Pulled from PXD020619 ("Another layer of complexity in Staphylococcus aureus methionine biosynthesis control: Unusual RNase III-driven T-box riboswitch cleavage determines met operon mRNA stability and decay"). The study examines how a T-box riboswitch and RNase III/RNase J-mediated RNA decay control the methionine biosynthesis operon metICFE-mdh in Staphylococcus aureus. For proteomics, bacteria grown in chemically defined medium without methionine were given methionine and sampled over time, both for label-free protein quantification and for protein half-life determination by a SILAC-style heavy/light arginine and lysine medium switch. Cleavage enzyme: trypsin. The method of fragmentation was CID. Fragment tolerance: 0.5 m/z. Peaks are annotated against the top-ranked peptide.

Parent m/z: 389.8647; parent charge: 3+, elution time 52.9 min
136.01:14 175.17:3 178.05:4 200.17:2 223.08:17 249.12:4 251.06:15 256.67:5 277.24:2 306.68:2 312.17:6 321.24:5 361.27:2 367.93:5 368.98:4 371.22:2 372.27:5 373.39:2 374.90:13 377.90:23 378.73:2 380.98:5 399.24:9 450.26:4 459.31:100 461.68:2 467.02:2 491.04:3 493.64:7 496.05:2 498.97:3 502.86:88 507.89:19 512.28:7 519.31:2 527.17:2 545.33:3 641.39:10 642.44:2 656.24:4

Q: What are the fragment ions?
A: 175.17 (y1+ +R), 312.17 (y2+ +H), 399.24 (y3+ +S), 512.28 (y4+ +I), 256.67 (y4++), 641.39 (y5+ +E), 321.24 (y5++), 377.90 (y6++ +I), 459.31 (y7++ +Y), 502.86 (y8++ +S), 251.06 (b2+ +YS), 656.24 (b5+ +YIE), 223.08 (a2+), 136.01 (imm. Y), 642.44 (y5+ isotope)

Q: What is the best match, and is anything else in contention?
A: YSYIEISHR, 0.99